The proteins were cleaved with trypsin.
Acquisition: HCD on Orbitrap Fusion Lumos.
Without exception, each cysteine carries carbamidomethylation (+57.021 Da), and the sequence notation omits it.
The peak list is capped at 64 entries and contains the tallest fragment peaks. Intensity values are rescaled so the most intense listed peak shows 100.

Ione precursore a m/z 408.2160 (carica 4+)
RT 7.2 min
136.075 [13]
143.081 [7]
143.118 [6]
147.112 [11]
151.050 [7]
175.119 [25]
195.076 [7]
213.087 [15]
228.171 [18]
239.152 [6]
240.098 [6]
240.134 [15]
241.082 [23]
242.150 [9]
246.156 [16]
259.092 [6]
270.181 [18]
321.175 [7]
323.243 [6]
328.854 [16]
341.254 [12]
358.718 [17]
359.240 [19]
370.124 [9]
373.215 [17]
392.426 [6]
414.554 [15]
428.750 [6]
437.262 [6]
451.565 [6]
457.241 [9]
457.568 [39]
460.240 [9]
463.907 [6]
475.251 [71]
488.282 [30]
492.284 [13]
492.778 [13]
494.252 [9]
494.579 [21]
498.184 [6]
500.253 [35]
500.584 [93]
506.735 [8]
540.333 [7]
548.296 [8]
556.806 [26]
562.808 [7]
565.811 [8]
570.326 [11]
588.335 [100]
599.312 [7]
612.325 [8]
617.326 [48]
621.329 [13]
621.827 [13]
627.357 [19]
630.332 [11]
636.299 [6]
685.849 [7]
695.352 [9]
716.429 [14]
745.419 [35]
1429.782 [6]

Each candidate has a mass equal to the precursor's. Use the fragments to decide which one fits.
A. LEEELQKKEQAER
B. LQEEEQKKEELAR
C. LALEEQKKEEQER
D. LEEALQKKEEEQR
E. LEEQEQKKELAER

Option: B; peptide: LQEEEQKKEELAR. b and y ion matches: 1 for A, 11 for B, 1 for C, 1 for D and 7 for E.

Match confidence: 0.99
Fragment assignments: y1 (175.119) | y2 (246.156) | y3 (359.240) | y4 (488.282) | y5 (617.326) | y6 (745.419) | y6++ (373.215) | y7++ (437.262) | y9++ (565.811) | y10++ (630.332) | b2 (242.150) | y5-H2O (599.312) | y7-NH3++ (428.750) | y8-H2O++ (492.284) | y8-NH3++ (492.778) | y9-H2O++ (556.806) | y10-H2O++ (621.329) | y11-H2O++ (685.849) | y10-H2O++ 13C (621.827)